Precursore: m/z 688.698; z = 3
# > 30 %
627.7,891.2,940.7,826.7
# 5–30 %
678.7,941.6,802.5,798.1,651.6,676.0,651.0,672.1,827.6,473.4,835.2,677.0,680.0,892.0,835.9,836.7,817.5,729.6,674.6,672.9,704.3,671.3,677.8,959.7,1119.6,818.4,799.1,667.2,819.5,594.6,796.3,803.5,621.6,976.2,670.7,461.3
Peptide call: LAVEGHVLNADKINEGQEK
Reliability: 99%
Calculated mass: 2063.0647 Da; Share of listed intensity explained: 59%; Bond coverage: 12 of 18; Stretches of unproven order: L8-D11, N14-E15, G16-E18
Matched peaks: 627.7: y17+++, 891.2: y16++, 940.7: y17++, 826.7: y15++, 802.5: b15++, 798.1: y14++, 672.1: b13-H2O++, 473.4: y8++, 680.0: y12++, 817.5: y7, 729.6: y13++, 704.3: y6, 959.7: b18++, 1119.6: b11, 594.6: y16+++, 976.2: y18++, 461.3: y4

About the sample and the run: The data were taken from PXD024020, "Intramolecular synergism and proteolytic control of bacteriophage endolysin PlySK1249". Organisms in this study: Streptococcus agalactiae FSL S3-026 and Streptococcus dysgalactiae subsp. equisimilis SK1249. The digestion used trypsin. Low-resolution MS/MS; allow 0.5 m/z on fragment masses.